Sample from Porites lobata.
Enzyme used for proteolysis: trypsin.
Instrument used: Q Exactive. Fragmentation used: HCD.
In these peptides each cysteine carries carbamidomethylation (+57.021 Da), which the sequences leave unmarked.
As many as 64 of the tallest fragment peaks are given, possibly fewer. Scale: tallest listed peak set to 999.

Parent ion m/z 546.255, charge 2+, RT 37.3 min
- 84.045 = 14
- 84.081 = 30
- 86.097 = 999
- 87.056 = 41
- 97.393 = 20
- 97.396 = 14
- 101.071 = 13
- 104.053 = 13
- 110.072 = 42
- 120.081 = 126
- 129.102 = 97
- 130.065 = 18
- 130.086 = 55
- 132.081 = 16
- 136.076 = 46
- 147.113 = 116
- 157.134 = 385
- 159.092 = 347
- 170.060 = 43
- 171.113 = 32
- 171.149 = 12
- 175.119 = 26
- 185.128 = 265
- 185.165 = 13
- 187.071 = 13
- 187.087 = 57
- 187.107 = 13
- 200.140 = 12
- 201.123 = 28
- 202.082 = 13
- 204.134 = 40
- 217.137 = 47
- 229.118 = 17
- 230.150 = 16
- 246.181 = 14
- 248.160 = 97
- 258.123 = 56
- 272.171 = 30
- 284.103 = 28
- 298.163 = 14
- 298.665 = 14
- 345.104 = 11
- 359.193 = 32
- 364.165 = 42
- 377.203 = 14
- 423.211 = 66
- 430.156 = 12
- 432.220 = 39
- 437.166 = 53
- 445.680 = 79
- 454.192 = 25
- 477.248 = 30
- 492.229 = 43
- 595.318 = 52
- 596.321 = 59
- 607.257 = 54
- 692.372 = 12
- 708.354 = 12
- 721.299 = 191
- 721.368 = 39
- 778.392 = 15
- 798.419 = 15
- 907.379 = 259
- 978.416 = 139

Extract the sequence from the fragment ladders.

The 2+ precursor at m/z 546.255 corresponds to a neutral mass of 1090.495 Da.

The y series is read from the C-terminus and starts from water plus a proton (19.018):
y1 147.113: +128.095 = K
y2 248.160: +101.047 = T
y3 377.203: +129.043 = E
y4 492.229: +115.026 = D
y5 607.257: +115.028 = D
y6 721.299: +114.042 = N
y7 907.379: +186.080 = W
y8 978.416: +71.037 = A
How far from the last y ion to MH+? 113.09 = L/I

Spectrum assigned to IAWNDDETK (calc. 1090.493 Da). The ladders do not distinguish L from I.

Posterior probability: 99%
Peak identities:
86.097 → imm. L/I
157.134 → a2
159.092 → imm. W
185.128 → b2
907.379 → y7
721.299 → y6
978.416 → y8
147.113 → y1
129.102 → y1-H2O
248.160 → y2
445.680 → y7-NH3++
258.123 → internal-AW
130.086 → y1-NH3
607.257 → y5
492.229 → y4
87.056 → imm. N
359.193 → y3-H2O
84.081 → imm. K-NH3
454.192 → y7++
230.150 → y2-H2O
84.045 → imm. E-H2O
377.203 → y3
345.104 → internal-NDD